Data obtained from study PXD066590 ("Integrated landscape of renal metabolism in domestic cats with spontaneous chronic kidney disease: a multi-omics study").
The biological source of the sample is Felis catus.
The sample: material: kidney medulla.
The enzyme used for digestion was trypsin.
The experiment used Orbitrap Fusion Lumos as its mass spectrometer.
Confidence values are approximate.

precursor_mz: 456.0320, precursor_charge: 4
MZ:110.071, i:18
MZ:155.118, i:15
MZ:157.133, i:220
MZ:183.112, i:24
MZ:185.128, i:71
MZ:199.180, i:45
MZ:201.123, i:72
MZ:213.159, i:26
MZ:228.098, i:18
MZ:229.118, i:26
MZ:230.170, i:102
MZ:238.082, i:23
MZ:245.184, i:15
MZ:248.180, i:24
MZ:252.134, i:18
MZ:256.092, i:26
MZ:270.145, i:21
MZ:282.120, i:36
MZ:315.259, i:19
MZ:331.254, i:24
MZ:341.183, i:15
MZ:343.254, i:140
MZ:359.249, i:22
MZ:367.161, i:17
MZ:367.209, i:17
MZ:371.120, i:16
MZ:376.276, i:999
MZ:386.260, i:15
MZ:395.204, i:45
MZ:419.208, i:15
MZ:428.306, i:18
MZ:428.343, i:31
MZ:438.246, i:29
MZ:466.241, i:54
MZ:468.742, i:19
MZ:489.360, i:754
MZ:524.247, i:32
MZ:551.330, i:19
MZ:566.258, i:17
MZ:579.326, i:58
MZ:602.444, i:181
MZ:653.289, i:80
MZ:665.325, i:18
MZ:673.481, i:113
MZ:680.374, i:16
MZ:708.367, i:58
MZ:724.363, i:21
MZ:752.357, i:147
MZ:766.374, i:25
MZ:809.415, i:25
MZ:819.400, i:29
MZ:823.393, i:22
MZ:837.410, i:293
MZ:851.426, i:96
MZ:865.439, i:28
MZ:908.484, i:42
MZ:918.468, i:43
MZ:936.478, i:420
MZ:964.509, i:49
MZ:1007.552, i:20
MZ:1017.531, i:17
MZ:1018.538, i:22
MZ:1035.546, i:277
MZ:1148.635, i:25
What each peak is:
376.276 y1
489.360 y2
245.184 y2^2
602.444 y3
673.481 y4
185.128 b2
466.241 b5
579.326 b6
708.367 b7
837.410 b8
419.208 b8^2
936.478 b9
468.742 b9^2
1035.546 b10
1148.635 b11
359.249 y1-NH3
819.400 b8-H2O
918.468 b9-H2O
1017.531 b10-H2O
157.133 a2
438.246 a5
551.330 a6
680.374 a7
809.415 a8
908.484 a9
1007.552 a10
183.112 int LS-H2O
201.123 int LS
213.159 int VL
229.118 int EV
282.120 int SGH
395.204 int LSGH
110.071 immonium H
230.170 tag ion
1018.538 b10-H2O M+1
Peptide candidates:
1. ALSGHLEEVVLALLK(tmt) | 0.99
PTMs: a TMT 6/10/11-plex tag on K15; Elemental formula: C81[13C]4H146N19[15N]O23; Calculated monoisotopic mass: 1820.0974 Da; Precursor mass error: +0.8 ppm; Share of listed intensity explained: 80%; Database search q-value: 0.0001; Precursor neutral mass: 1820.099 Da